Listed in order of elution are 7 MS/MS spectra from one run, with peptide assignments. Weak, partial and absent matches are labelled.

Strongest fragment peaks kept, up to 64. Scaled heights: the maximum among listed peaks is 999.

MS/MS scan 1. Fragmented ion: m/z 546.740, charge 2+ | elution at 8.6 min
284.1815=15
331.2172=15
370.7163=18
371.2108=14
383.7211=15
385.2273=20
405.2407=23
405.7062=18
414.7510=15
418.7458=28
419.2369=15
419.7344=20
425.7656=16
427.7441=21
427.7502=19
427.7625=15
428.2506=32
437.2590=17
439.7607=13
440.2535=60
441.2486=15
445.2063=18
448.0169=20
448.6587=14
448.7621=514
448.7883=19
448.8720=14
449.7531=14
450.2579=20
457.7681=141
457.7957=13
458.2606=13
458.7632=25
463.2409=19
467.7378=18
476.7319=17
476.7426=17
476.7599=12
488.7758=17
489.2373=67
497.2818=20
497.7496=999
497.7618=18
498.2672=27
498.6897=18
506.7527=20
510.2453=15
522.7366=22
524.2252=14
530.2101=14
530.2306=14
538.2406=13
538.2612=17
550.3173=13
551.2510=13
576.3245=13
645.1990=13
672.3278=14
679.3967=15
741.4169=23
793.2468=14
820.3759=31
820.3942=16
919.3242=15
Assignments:
y2: 331.22
y7++: 463.24
b7-H3PO4: 820.38
prec-H3PO4++: 497.75
Peptide candidates:
* S(ph)RSAS(ph)LRR (confidence 60%)
* S(ph)RS(ph)ASLRR (confidence 25%)
Too few site-determining ions to place the modification firmly.
From protein: Serine/arginine-rich splicing factor 7 (SRSF7, Q16629)

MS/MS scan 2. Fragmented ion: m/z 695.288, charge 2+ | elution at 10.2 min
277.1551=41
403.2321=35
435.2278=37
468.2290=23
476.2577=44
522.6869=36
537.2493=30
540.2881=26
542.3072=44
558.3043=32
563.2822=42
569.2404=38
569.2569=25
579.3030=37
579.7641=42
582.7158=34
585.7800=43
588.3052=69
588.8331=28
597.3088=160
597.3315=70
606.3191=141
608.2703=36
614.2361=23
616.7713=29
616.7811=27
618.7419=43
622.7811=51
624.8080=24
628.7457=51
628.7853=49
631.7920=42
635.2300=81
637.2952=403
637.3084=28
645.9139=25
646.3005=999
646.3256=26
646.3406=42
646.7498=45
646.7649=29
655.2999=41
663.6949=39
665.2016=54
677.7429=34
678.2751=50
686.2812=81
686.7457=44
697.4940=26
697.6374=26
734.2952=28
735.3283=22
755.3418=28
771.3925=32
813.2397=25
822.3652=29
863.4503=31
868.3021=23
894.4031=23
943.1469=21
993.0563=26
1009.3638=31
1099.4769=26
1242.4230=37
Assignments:
y5: 569.24
y7: 755.34
y9: 1009.36
b4: 468.23
b5: 635.23
b6: 734.30
b5-H3PO4: 537.25
prec-H3PO4++: 646.30
prec-H2O++: 686.28
Peptide candidates:
* SHRSS(ph)VSS(ph)VGAR (confidence 70%)
* SHRSS(ph)VS(ph)SVGAR (confidence 10%)
* SHRS(ph)SVSS(ph)VGAR (confidence 5%)
* something else (confidence 15%)
Too few site-determining ions to place the modification firmly.

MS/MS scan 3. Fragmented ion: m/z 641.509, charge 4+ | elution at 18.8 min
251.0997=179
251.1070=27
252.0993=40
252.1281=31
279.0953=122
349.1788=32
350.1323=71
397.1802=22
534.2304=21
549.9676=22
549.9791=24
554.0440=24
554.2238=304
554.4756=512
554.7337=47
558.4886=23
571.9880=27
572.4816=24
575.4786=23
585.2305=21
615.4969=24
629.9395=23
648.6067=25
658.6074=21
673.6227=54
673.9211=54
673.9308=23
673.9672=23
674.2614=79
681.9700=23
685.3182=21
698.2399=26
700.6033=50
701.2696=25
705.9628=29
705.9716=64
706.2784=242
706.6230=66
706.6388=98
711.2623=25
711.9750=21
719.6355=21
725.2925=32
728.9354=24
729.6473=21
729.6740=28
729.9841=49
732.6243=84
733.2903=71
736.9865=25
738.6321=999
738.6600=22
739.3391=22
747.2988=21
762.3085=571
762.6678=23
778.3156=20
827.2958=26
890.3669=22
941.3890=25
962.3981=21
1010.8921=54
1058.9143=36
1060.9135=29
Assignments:
y3: 349.18
y7++: 397.18
y15+++: 673.93
y16++: 1058.91
y16+++: 706.28
y17+++: 738.63
y17++++: 554.22
y18+++: 762.31
b2: 279.10
b3: 350.13
y8-H2O: 890.37
a2: 251.10
y17++++ 13C: 554.48
Peptide candidates:
* DYAPPPRDY(ph)TY(ph)RDYGHSSSR (confidence 40%)
* DYAPPPRDY(ph)TYRDY(ph)GHSSSR (confidence 15%)
* DYAPPPRDYTY(ph)RDY(ph)GHSSSR (confidence 10%)
* DYAPPPRDY(ph)TYRDYGHS(ph)SSR (confidence 5%)
* something else (confidence 30%)
Too few site-determining ions to place the modification firmly.

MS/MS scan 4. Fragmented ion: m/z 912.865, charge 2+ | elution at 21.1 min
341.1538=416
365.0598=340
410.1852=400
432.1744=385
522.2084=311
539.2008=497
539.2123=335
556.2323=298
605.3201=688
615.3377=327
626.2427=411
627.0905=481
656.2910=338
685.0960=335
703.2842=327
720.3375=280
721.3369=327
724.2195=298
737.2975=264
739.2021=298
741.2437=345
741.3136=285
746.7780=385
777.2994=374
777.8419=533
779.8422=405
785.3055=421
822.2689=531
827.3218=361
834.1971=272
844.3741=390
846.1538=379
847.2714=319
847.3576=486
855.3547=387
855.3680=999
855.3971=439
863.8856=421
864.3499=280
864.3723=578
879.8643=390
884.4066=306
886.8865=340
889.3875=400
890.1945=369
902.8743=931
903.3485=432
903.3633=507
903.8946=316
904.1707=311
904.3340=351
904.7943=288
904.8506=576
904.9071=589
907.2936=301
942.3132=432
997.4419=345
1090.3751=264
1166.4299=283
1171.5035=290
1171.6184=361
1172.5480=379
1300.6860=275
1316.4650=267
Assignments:
y6: 720.34
y8: 997.44
y10: 1171.50
b6: 741.24
b8: 942.31
b5-H3PO4: 556.23
b6-NH3: 724.22
prec-NH3++: 904.33
Peptide candidates:
* QTQS(ph)ESSNYDSELEK (confidence 75%)
* QT(ph)QSESSNYDSELEK (confidence 10%)
Too few site-determining ions to place the modification firmly.
From protein: Transcriptional regulator ATRX (ATRX, P46100)

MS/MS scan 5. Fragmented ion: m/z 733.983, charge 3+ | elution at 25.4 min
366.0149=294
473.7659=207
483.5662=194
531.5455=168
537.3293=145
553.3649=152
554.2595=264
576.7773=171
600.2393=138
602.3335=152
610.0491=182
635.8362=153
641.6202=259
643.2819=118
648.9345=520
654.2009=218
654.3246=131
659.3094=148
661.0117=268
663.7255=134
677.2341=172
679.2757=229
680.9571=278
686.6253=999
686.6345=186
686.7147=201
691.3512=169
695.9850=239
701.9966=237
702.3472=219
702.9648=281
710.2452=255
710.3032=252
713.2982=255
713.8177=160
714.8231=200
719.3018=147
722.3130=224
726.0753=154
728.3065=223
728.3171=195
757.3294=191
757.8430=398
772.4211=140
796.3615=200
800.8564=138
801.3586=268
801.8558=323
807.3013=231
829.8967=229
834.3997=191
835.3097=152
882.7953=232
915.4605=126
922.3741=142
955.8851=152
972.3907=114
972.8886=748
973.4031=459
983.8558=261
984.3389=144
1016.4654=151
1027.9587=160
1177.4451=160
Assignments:
y10++: 554.26
y13++: 713.82
y14++: 757.33
y15++: 800.86
y17++: 972.89
y18+++: 686.63
y19+++: 710.30
b5: 600.24
prec-NH3+++: 728.31
Peptide candidates:
* AALTY(ph)SSGFDHHLGDQSGEK (confidence 90%)
Mods: phosphorylation on Y5 | Chemical formula: C91H135N26O36P | Matched intensity: 21% | From protein: Zinc finger protein 445 (ZNF445, P59923) | Order taken from the database: T4-Y5, G8-D10, H11-K20

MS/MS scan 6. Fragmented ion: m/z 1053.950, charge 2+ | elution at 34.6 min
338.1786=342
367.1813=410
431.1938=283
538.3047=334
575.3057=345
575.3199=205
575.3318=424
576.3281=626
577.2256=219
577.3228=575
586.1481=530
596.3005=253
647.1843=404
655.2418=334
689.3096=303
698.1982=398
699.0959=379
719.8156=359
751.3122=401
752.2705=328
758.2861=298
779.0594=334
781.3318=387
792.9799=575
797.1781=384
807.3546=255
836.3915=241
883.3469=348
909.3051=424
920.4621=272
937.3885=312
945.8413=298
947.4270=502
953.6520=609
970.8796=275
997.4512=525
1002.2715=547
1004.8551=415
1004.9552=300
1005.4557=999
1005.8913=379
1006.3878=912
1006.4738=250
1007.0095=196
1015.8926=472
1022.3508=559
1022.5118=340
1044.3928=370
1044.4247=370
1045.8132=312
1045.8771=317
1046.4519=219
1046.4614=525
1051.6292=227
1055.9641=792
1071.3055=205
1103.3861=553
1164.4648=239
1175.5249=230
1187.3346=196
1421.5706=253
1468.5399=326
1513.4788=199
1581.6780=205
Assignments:
y5: 655.24
y7: 883.35
b3: 338.18
b5: 538.30
b6: 781.33
b14: 1581.68
y6-H2O: 752.27
prec-H3PO4++: 1004.96
Peptide candidates:
* ISHSLY(ph)SGIEGLDES(ph)PSR (confidence 45%)
* ISHSLY(ph)SGIEGLDESPS(ph)R (confidence 40%)
* something else (confidence 15%)
Too few site-determining ions to place the modification firmly.
From protein: Partitioning defective 3 homolog (PARD3, Q8TEW0)

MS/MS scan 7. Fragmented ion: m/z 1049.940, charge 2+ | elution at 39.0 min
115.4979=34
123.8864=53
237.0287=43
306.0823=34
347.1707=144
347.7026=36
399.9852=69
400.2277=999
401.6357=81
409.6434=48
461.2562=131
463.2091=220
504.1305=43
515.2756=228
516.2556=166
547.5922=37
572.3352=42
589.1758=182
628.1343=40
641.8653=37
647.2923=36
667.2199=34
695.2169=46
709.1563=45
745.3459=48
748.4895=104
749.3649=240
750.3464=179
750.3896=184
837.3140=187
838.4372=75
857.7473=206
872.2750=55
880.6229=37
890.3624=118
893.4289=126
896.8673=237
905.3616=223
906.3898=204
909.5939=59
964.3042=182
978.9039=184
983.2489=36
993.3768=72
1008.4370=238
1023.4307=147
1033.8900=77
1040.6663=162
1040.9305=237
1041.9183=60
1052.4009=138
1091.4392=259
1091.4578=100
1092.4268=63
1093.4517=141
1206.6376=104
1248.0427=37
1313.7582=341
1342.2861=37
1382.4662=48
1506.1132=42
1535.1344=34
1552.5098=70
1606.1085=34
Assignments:
y3: 400.23
y6: 749.36
y8: 893.43
y9: 1008.44
y16++: 905.36
y17++: 978.90
b4: 347.17
b10: 1091.44
y16-NH3++: 896.87
prec-H2O++: 1040.93
Peptide candidates:
* AAFGISDSY(ph)VDGSSFDPQR (confidence 55%)
* AAFGISDS(ph)YVDGSSFDPQR (confidence 25%)
* AAFGIS(ph)DSYVDGSSFDPQR (confidence 10%)
Too few site-determining ions to place the modification firmly.
From protein: Serine/arginine repetitive matrix protein 2 (SRRM2, Q9UQ35)

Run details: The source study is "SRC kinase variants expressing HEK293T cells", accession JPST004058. Sampled organism(s): Homo sapiens. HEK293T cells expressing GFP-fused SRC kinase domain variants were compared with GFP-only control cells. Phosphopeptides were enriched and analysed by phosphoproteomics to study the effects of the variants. Experimental condition: strain: HEK293T; material: cell lysate; extract: TiO2 phosphopeptide enrichment. The digestion used trypsin.